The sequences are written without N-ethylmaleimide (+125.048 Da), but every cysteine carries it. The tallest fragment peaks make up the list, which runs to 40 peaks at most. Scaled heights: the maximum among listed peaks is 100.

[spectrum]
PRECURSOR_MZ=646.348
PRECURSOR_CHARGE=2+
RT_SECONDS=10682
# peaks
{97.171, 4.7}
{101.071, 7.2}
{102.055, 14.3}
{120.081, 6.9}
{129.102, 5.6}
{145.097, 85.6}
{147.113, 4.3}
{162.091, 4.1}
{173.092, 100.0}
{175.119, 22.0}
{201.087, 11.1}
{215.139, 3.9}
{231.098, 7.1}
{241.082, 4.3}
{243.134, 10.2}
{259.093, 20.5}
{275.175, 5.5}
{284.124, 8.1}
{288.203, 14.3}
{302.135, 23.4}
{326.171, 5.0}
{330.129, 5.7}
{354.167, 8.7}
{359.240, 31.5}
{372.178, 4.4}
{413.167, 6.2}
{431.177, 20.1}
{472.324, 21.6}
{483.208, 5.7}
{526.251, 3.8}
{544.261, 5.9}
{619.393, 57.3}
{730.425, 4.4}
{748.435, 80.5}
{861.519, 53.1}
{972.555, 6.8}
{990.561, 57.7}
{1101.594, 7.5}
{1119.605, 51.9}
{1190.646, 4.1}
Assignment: TAEELEFLALR
Posterior probability: 0.99
Other candidates: none
Modified residues: none
Bonds covered: 10 of 10
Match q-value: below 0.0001
Observed mass: 1290.681 Da
Order taken from the database: none
Annotation:
| m/z | ion |
|---|---|
| 102.055 | Imm-E |
| 120.081 | Imm-F |
| 145.097 | a2 |
| 173.092 | b2 |
| 175.119 | y1 |
| 201.087 | internal AE |
| 215.139 | internal EL-28 |
| 231.098 | internal EE-28 |
| 241.082 | internal EE-18 |
| 243.134 | internal EL |
| 259.093 | internal EE |
| 284.124 | b3-18 |
| 288.203 | y2 |
| 302.135 | b3 |
| 330.129 | internal AEE |
| 354.167 | internal EEL-18 |
| 359.240 | y3 |
| 372.178 | internal EEL |
| 413.167 | b4-18 |
| 431.177 | b4 |
| 472.324 | y4 |
| 526.251 | b5-18 |
| 544.261 | b5 |
| 619.393 | y5 |
| 730.425 | y6-18 |
| 748.435 | y6 |
| 861.519 | y7 |
| 972.555 | y8-18 |
| 990.561 | y8 |
| 1101.594 | y9-18 |
| 1119.605 | y9 |
| 1190.646 | y10 |

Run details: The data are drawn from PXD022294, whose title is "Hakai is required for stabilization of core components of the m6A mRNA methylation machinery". Source organism: Drosophila melanogaster. Sample conditions: strain: S2R+; material: cells; genotype: control knockdown (lacZ dsRNA). Digestion: trypsin. Recorded with HCD fragmentation (instrument: Q Exactive Plus).